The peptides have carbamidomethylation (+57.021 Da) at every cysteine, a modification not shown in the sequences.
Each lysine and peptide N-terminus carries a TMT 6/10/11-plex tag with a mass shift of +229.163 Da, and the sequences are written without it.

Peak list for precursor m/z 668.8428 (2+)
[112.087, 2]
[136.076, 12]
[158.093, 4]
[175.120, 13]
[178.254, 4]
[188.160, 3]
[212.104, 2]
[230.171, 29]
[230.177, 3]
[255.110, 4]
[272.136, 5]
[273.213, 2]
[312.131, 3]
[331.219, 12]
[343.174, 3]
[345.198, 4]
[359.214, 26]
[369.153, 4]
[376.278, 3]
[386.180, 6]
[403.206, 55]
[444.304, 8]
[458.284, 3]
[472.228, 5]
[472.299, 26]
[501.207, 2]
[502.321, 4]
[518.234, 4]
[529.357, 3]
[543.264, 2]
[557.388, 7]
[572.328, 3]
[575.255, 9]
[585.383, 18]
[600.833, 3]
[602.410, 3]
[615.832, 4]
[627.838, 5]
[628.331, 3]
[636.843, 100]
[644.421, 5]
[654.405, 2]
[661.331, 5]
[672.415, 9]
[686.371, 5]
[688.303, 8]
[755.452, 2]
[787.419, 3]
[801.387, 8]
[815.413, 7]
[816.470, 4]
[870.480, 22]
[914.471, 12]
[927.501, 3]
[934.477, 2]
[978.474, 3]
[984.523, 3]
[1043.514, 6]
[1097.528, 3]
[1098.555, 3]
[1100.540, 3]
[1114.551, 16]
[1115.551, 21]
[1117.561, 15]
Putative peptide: ELISM[+15.9949]N[+0.9840]GGNR (confident)
Formula: C51[13C]4H94N15[15N]O20S | Precursor error: +4.1 ppm | Matched intensity: 69% | Backbone bonds with an ion: 7 of 9 | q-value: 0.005 | Protein: Mycofactocin maturase MftC (Dhaf_3352, B8G2M0) | Residues: 282-291 | Observed mass: 1335.671 Da
What each peak is: 112.09 (imm. R-NH3) | 158.09 (y1-NH3) | 175.12 (y1) | 230.17 (intact tag) | 272.14 (y2-NH3) | 331.22 (a1) | 359.21 (b1) | 386.18 (y4-NH3) | 403.21 (y4) | 444.30 (a2) | 472.30 (b2) | 501.21 (y5-NH3) | 518.23 (y5) | 557.39 (a3) | 585.38 (b3) | 636.84 (parent-CH4SO++) | 644.42 (a4) | 654.41 (b4-H2O) | 672.42 (b4) | 688.30 (y7-CH4SO) | 755.45 (b5-CH4SO) | 801.39 (y8-CH4SO) | 870.48 (b6-CH4SO) | 914.47 (y9-CH4SO) | 927.50 (b7-CH4SO) | 934.48 (b6) | 978.47 (y9) | 984.52 (b8-CH4SO)

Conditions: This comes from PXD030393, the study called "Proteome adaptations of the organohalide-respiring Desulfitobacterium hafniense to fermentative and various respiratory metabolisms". The material is from Desulfitobacterium hafniense DCB-2. For digestion, trypsin was used. Recorded with HCD fragmentation (instrument: Orbitrap Fusion Lumos).